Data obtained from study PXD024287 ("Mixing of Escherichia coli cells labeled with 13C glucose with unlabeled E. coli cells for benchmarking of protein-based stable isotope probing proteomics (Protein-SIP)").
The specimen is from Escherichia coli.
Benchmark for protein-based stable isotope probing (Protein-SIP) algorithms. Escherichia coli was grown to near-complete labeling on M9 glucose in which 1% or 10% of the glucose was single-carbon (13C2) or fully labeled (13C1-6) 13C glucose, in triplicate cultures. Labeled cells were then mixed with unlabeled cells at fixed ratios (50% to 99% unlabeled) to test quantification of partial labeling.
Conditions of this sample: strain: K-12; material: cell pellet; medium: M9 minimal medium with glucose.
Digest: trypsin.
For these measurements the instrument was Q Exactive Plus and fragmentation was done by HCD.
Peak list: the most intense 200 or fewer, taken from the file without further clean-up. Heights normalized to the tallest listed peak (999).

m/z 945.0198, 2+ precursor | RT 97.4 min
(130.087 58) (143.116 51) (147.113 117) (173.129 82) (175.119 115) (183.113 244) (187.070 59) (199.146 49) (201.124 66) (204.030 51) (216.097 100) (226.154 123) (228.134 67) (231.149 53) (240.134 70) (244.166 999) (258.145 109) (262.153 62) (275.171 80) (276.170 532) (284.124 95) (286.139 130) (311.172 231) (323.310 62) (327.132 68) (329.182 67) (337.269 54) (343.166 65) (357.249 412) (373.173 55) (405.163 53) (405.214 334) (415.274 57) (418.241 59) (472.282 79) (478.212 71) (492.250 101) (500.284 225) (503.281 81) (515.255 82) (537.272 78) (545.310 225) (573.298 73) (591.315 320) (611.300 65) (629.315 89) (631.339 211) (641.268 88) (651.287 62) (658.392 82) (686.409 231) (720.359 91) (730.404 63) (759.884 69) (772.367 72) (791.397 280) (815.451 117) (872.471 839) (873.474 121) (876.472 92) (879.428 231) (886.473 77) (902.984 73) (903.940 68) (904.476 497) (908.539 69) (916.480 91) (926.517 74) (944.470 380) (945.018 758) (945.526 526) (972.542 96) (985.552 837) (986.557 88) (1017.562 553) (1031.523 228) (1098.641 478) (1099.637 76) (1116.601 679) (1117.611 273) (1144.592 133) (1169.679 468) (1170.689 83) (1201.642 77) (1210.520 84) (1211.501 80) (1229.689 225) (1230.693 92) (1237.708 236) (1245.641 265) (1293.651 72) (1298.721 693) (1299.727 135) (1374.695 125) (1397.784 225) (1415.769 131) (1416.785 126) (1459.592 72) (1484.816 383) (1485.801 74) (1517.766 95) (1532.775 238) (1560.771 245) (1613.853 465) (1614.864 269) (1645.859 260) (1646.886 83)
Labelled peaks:
130.087,y1-17
147.113,y1
187.070,int(GE)
226.154,y2-18
240.134,int(KE-18)
244.166,y2
258.145,int(KE)
276.170,b2
357.249,y3
405.214,b3
472.282,y4
492.250,b4
500.284,b9-18^2
573.298,b5-18
591.315,b5
686.409,y6
720.359,b6
791.397,b7
815.451,y7
872.471,y8
873.474,y8 isotope
886.473,b8-18
904.476,b8
945.018,prec^2
945.526,prec^2 isotope
985.552,y9
986.557,y9 isotope
1017.562,b9
1098.641,y10
1099.637,y10 isotope
1169.679,y11
1170.689,y11 isotope
1298.721,y12
1299.727,y12 isotope
1397.784,y13
1484.816,y14
1532.775,b14
1613.853,y15
1614.864,y15 isotope
1645.859,b15
Suggested sequence: FKESVEAILGETLDLPK
ID confidence: very strong, 99%
Other candidates: none
Molecular formula: C86H141N19O28 | Precursor error: +3.0 ppm | Share of listed intensity explained: 61% | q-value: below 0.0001 | Protein's organism: Escherichia coli | Neutral mass: 1888.025 Da | Residues whose order the peaks leave open: F1-K2, T12-L13
Likely also present: ILKGEYEPGTILPGEIELGEQFGVSR [z=3] - y1 175.119, y2 262.153, y4 418.241, y8 879.428, b11 1201.642, y14 1517.766